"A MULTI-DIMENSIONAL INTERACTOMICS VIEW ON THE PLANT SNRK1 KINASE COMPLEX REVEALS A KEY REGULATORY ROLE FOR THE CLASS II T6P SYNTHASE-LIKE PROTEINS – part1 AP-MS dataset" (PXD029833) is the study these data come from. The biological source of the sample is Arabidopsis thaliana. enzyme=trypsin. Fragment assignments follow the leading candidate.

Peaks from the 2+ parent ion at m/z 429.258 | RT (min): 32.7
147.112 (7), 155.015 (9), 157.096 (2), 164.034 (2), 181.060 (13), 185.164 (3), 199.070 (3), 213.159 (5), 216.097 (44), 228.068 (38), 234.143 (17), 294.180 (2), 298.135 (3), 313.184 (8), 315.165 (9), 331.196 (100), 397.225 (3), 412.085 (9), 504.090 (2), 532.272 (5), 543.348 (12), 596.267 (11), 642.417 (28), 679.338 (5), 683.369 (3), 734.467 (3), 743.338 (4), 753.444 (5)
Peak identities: 147.112 = y1 +K; 234.143 = y2 +S; 331.196 = y3 +P; 543.348 = y5 +LV; 642.417 = y6 +V; 216.097 = b2 +SQ; 315.165 = b3 +V; 313.184 = y3-H2O; 753.444 = y7-NH3; 199.070 = b2-NH3; 298.135 = b3-NH3; 185.164 = int VL-CO; 213.159 = int VL
Match: SQVLVPSK
Probability correct: 0.99
Modified residues: none
Monoisotopic mass: 856.5018 Da
Explained intensity: 69%
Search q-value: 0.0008
Precursor neutral mass: 856.501 Da
Termini: one end was not made by the enzyme
Order not shown by the fragments: S1-Q2, L4-V5